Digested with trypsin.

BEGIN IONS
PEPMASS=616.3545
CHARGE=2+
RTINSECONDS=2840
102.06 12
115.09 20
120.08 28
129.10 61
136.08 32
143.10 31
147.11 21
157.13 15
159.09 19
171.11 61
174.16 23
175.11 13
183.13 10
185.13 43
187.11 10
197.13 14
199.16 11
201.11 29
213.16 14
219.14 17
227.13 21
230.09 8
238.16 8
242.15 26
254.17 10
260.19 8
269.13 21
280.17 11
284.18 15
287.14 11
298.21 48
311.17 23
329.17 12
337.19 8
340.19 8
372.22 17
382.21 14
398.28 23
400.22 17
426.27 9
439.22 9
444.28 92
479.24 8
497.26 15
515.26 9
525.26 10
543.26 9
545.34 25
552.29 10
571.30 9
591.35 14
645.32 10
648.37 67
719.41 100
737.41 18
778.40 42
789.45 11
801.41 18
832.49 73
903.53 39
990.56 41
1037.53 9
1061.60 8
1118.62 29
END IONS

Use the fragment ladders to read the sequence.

The precursor has m/z 616.3545 and charge 2+, which gives a neutral mass of 1230.694 Da.

y fragments, read from the C-terminus, starting with one water and one proton (19.018):
y1 147.11: +128.09 = K
y2 260.19: +113.08 = L/I
y4 444.28: +184.09 = possibly P + S
y5 591.35: +147.07 = F
y6 648.37: +57.02 = G
y7 719.41: +71.04 = A
y8 832.49: +113.08 = L/I
y9 903.53: +71.04 = A
y10 990.56: +87.03 = S
y11 1061.60: +71.04 = A
y12 1118.62: +57.02 = G
From the last y ion up to MH+: 113.08 = L/I

b ions, from the N-terminus, starting at a proton (1.007):
b2 171.11: +170.10 = possibly A + V, or G + L/I
b(n) 400.22: +229.11 = possibly Q + T

So far the sequence reads LGASALAGF[184.09 Da]LK, with masses in place of the unread parts. Each L may be isoleucine.

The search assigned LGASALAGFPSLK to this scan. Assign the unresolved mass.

184.09 Da is PS, whose residues add up to 184.085.
Its calculated mass is 1230.697 Da, and the precursor gives 1230.694.

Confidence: 99%
Annotation:
immonium F 120.08
y1 147.11
int AL-CO 157.13
b2 171.11
int AL 185.13
y2 260.19
int GASA 287.14
b4-H2O 311.17
b5-H2O 382.21
b5 400.22
y4-H2O 426.27
y4 444.28
y5 591.35
y6 648.37
y7 719.41
y8 832.49
y9 903.53
y10 990.56
y11 1061.60
y12 1118.62